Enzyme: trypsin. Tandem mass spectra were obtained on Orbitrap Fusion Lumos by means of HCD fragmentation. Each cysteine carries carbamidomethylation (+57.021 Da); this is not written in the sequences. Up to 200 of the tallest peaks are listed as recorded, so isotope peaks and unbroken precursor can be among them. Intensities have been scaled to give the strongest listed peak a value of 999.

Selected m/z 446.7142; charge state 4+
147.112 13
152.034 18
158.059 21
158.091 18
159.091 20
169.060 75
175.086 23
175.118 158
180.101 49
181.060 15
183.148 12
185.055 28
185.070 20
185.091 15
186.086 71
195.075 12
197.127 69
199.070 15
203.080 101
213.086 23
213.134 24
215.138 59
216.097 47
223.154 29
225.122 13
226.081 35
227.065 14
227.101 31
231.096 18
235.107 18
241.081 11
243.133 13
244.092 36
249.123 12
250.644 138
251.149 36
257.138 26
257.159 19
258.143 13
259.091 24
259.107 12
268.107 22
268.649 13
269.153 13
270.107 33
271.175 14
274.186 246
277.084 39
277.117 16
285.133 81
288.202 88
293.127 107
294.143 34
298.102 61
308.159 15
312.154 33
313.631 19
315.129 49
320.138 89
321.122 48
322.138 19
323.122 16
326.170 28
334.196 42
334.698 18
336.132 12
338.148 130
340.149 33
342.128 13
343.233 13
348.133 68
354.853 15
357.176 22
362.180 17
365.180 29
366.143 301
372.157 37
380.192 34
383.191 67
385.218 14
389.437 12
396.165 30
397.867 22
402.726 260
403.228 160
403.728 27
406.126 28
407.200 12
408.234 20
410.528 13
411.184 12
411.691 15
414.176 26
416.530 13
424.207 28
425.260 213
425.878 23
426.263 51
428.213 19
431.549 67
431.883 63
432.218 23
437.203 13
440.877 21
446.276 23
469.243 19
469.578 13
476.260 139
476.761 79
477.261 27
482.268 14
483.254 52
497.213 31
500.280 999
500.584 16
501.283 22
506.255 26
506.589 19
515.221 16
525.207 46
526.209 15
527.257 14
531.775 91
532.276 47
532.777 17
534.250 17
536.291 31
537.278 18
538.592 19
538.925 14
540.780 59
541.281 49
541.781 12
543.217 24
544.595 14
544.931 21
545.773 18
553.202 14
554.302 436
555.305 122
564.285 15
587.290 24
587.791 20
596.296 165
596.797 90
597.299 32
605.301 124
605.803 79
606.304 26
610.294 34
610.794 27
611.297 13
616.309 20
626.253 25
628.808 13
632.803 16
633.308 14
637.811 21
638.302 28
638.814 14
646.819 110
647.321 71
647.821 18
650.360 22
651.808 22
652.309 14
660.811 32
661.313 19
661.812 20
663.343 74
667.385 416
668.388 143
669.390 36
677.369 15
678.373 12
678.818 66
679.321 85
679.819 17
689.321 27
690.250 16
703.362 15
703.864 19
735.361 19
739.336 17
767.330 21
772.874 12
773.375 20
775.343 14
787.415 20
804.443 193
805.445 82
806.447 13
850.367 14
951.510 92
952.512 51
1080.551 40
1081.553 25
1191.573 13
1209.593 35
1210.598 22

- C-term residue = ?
  Arginine, symbol R.

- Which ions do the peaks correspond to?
  y(4)+ = 554.302; y(5)+ = 667.385; y(6)++ = 402.726; y(3)+ = 425.260; y(6)+ = 804.443; y(9)-H2O++ = 596.296; y(6)++ M+1 = 403.228; y(1)+ = 175.118; y(5)+ M+1 = 668.388; y(7)++ = 476.260; y(9)++ = 605.301; y(4)+ M+1 = 555.305; y(10)-CH4SO++ = 646.819; y(7)+ = 951.510; y(8)-H2O++ = 531.775; y(9)-H2O++ M+1 = 596.797; y(2)+ = 288.202; y(10)++ M+1 = 679.321; y(6)+ M+1 = 805.445; int. FH = 285.133; y(9)++ M+1 = 605.803; y(7)++ M+1 = 476.761; b(2)-NH3+ = 169.060; b(2)+ = 186.086; y(10)-CH4SO++ M+1 = 647.321; y(10)++ = 678.818; b(3)-NH3+ = 298.102; int. EL-CO = 215.138; y(8)++ = 540.780; y(3)+ M+1 = 426.263; y(7)+ M+1 = 952.512; b(3)+ = 315.129; y(8)++ M+1 = 541.281; y(8)-H2O++ M+1 = 532.276; int. NE-CO = 216.097; y(5)++ = 334.196; y(8)+ = 1080.551; int. M(ox)E = 277.084; int. NE = 244.092; int. HI = 251.149; y(5)+ M+2 = 669.390; y(9)+ = 1209.593; int. NE-H2O = 226.081; int. HIE = 380.192; y(9)-H2O++ M+2 = 597.299; y(4)-H2O+ = 536.291; int. EFH-H2O = 396.165; int. HI-CO = 223.154; int. M(ox)EE = 406.126; y(7)++ M+2 = 477.261; y(6)++ M+2 = 403.728; y(9)++ M+2 = 606.304; int. EFH = 414.176; int. FH-CO = 257.138; y(8)+ M+1 = 1081.553; int. EEFH = 543.217; y(3)++ = 213.134; int. EE = 259.091; y(9)+ M+1 = 1210.598; int. NEL = 357.176; y(5)-NH3+ = 650.360; y(3)-NH3+ = 408.234; y(6)-NH3+ = 787.415; y(11)++ = 735.361; b(4)+ = 428.213; y(11)-CH4SO++ M+1 = 703.864; int. EE-CO = 231.096; y(5)++ M+1 = 334.698; a(2)+ = 158.091; y(10)-CH4SO++ M+2 = 647.821; y(4)-NH3+ = 537.278; y(8)-H2O++ M+2 = 532.777; int. HIE-H2O = 362.180; y(10)++ M+2 = 679.819; int. EF = 277.117; y(11)-CH4SO++ = 703.362; int. EFHI = 527.257; y(2)-NH3+ = 271.175; int. EL-H2O = 225.122; y(6)+ M+2 = 806.447; y(4)-H2O++ = 268.649; int. EL = 243.133; int. EF-H2O = 259.107; b(4)-NH3+ = 411.184; y(8)++ M+2 = 541.781; int. EF-CO = 249.123; int. EE-H2O = 241.081

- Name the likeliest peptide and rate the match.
  ANELM(ox)EEFHIEHLR (0.99)